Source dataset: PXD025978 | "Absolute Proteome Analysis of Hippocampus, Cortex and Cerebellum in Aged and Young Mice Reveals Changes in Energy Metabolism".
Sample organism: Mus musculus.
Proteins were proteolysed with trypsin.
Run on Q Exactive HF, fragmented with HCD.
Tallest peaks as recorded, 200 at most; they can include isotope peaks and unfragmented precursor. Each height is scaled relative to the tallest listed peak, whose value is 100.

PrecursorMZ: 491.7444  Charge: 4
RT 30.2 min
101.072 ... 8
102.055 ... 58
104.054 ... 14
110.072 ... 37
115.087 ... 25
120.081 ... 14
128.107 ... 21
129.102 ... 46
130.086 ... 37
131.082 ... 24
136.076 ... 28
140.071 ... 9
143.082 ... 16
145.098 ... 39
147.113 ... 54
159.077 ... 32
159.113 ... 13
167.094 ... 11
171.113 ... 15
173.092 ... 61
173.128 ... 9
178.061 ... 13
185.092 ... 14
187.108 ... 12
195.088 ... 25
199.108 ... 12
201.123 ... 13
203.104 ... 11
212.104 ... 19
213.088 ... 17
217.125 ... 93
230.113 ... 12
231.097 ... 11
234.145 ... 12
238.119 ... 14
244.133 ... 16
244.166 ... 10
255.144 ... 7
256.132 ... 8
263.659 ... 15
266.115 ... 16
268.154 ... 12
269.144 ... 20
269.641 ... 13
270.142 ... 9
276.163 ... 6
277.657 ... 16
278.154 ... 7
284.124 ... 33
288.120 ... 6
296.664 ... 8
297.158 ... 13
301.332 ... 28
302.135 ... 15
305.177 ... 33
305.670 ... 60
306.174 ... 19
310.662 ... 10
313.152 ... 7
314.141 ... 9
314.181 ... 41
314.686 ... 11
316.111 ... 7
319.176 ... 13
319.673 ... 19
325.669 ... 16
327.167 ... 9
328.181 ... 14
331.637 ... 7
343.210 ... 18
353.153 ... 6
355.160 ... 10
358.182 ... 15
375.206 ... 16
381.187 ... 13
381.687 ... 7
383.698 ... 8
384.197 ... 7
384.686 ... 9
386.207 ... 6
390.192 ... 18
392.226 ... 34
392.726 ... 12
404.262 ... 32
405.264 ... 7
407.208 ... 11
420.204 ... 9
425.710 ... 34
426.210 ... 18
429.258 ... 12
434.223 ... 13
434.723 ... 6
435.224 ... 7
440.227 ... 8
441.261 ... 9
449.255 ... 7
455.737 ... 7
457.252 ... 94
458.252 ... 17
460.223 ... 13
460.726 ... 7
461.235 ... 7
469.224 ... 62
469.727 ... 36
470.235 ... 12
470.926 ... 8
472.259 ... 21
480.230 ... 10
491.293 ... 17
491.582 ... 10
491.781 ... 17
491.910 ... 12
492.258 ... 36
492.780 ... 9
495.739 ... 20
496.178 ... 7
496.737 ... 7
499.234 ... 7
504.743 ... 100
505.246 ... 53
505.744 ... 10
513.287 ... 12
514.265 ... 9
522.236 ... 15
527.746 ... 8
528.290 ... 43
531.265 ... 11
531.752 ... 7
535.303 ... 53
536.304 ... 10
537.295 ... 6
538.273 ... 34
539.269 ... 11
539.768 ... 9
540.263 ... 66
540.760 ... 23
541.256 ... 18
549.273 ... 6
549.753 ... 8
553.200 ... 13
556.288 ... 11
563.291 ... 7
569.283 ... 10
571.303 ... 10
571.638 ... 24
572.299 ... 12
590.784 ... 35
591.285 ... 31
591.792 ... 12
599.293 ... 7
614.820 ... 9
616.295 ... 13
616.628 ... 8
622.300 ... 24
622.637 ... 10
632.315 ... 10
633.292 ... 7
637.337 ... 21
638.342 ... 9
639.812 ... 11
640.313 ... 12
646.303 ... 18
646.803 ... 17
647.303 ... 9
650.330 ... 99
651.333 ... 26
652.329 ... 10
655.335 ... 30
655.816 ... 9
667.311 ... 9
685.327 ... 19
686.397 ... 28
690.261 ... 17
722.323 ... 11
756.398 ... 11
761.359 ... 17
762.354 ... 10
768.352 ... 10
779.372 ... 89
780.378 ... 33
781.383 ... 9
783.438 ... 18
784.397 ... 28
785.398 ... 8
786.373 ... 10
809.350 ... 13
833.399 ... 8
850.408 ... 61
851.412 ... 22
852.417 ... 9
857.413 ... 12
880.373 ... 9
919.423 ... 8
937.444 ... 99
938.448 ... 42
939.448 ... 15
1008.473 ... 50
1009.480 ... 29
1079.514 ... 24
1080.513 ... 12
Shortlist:
#1 VSRNPTETAASAEDMTRK: 99%
Calculated mass: 1962.9429 Da | Bonds covered: 16 of 17 | Residues the ladder does not order: T16-R17
Peak identities:
mz,ion
147.113,y1
404.262,y3
535.303,y4
268.154,y4^2
650.330,y5
325.669,y5^2
779.372,y6
390.192,y6^2
850.408,y7
425.710,y7^2
937.444,y8
469.224,y8^2
313.152,y8^3
1008.473,y9
504.743,y9^2
1079.514,y10
540.263,y10^2
590.784,y11^2
622.300,y17^3
187.108,b2
343.210,b3
457.252,b4
277.657,b5^2
328.181,b6^2
784.397,b7
514.265,b10^2
129.102,y1-H2O
130.086,y1-NH3
632.315,y5-H2O
761.359,y6-H2O
381.187,y6-H2O^2
919.423,y8-H2O
460.223,y8-H2O^2
495.739,y9-H2O^2
531.752,y10-NH3^2
646.303,y12-H2O^2
440.227,b4-NH3
269.144,b5-NH3^2
637.337,b6-H2O
319.176,b6-H2O^2
383.698,b7-H2O^2
434.223,b8-H2O^2
470.235,b9-NH3^2
159.113,a2
429.258,a4
756.398,a7
115.087,internal AA-CO
131.082,internal AS-CO
143.082,internal AA
145.098,internal TA-CO
159.077,internal AS
171.113,internal PT-CO
173.092,internal TA
199.108,internal PT
203.104,internal TE-CO
212.104,internal NP
213.088,internal TE-H2O
230.113,internal AAS
231.097,internal TE
284.124,internal ETA-H2O
288.120,internal SAE
302.135,internal ETA
358.182,internal SRN
102.055,E immonium
104.054,M immonium
381.687,y6-H2O^2 13C
384.197,b7-H2O^2 13C
405.264,y3 13C
426.210,y7^2 13C
434.723,b8-H2O^2 13C
435.224,b8-H2O^2 13C2
458.252,b4 13C
460.726,y8-H2O^2 13C
469.727,y8^2 13C
505.246,y9^2 13C
505.744,y9^2 13C2
536.304,y4 13C
540.760,y10^2 13C
541.256,y10^2 13C2
591.285,y11^2 13C
591.792,y11^2 13C2
622.637,y17^3 13C
638.342,b6-H2O 13C
646.803,y12-H2O^2 13C
647.303,y12-H2O^2 13C2
651.333,y5 13C
780.378,y6 13C
781.383,y6 13C2
785.398,b7 13C
851.412,y7 13C
852.417,y7 13C2
938.448,y8 13C
939.448,y8 13C2
1009.480,y9 13C
1080.513,y10 13C